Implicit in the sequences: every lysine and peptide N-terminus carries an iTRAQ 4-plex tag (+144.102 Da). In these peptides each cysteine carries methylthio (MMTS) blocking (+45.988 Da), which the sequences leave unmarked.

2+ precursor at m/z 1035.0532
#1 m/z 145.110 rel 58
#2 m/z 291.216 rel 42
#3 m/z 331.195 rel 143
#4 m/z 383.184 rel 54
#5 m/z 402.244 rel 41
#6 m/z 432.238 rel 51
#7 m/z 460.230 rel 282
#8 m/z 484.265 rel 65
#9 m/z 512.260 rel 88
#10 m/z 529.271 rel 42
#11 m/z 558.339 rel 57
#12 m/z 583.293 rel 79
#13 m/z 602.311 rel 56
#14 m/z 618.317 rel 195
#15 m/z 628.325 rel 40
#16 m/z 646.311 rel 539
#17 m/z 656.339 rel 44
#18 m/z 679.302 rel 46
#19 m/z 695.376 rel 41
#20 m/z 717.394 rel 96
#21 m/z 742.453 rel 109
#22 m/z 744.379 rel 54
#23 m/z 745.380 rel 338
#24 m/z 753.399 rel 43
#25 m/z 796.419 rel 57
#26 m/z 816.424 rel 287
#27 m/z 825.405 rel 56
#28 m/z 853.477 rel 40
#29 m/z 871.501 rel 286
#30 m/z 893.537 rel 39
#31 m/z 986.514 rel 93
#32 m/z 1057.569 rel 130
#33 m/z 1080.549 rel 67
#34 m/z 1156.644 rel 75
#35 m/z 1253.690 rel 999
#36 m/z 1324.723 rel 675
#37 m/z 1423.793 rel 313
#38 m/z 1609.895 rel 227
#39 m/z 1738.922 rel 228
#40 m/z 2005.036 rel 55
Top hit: WEWVAPVADEALGVQVR
How sure: 0.99
Other contenders: none
PTMs: only the fixed ones
Molecular formula: C93[13C]3H145N24[15N]O26
Calculated mass: 2068.0864 Da
Bond coverage: 12 of 16
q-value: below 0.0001
Source protein: Polyribonucleotide nucleotidyltransferase (pnp, B5EMD4)
Residues: 230-246
Species: Acidithiobacillus ferrooxidans
Neutral mass: 2068.092 Da
Interpreted peaks:
#1 m/z 145.110 rel 58 annotation cleaved tag
#2 m/z 291.216 rel 42 annotation ?
#3 m/z 331.195 rel 143 annotation b1
#4 m/z 383.184 rel 54 annotation ?
#5 m/z 402.244 rel 41 annotation y3
#6 m/z 432.238 rel 51 annotation a2
#7 m/z 460.230 rel 282 annotation b2
#8 m/z 484.265 rel 65 annotation ?
#9 m/z 512.260 rel 88 annotation ?
#10 m/z 529.271 rel 42 annotation ?
#11 m/z 558.339 rel 57 annotation y5
#12 m/z 583.293 rel 79 annotation ?
#13 m/z 602.311 rel 56 annotation ?
#14 m/z 618.317 rel 195 annotation a3
#15 m/z 628.325 rel 40 annotation ?
#16 m/z 646.311 rel 539 annotation b3
#17 m/z 656.339 rel 44 annotation ?
#18 m/z 679.302 rel 46 annotation ?
#19 m/z 695.376 rel 41 annotation ?
#20 m/z 717.394 rel 96 annotation ?
#21 m/z 742.453 rel 109 annotation y7
#22 m/z 744.379 rel 54 annotation ?
#23 m/z 745.380 rel 338 annotation b4
#24 m/z 753.399 rel 43 annotation ?
#25 m/z 796.419 rel 57 annotation y15-H2O^2
#26 m/z 816.424 rel 287 annotation b5
#27 m/z 825.405 rel 56 annotation ?
#28 m/z 853.477 rel 40 annotation y8-H2O
#29 m/z 871.501 rel 286 annotation y8
#30 m/z 893.537 rel 39 annotation ?
#31 m/z 986.514 rel 93 annotation y9
#32 m/z 1057.569 rel 130 annotation y10
#33 m/z 1080.549 rel 67 annotation ?
#34 m/z 1156.644 rel 75 annotation y11
#35 m/z 1253.690 rel 999 annotation y12
#36 m/z 1324.723 rel 675 annotation y13
#37 m/z 1423.793 rel 313 annotation y14
#38 m/z 1609.895 rel 227 annotation y15
#39 m/z 1738.922 rel 228 annotation y16
#40 m/z 2005.036 rel 55 annotation ?

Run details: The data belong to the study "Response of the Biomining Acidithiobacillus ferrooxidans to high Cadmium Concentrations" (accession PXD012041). Material from Acidithiobacillus ferrooxidans ATCC 53993 was analysed. The study asks how the biomining acidophile Acidithiobacillus ferrooxidans ATCC 53993 copes with high cadmium concentrations. Cells grown without cadmium, cells adapted to 100 mM CdSO4 and cells given a 60 min shock in 75 mM CdSO4 were compared by iTRAQ 4-plex quantitative proteomics. The three labelled samples were pooled into one mix, which was injected three times as technical replicates. Conditions of this sample: strain: ATCC 53993; material: cells; itraq mix: control (114), adapted to 100 mM CdSO4 (115), 60 min shock in 75 mM CdSO4 (116). Proteins were subjected to digestion with trypsin. The instrument used was TripleTOF 5600.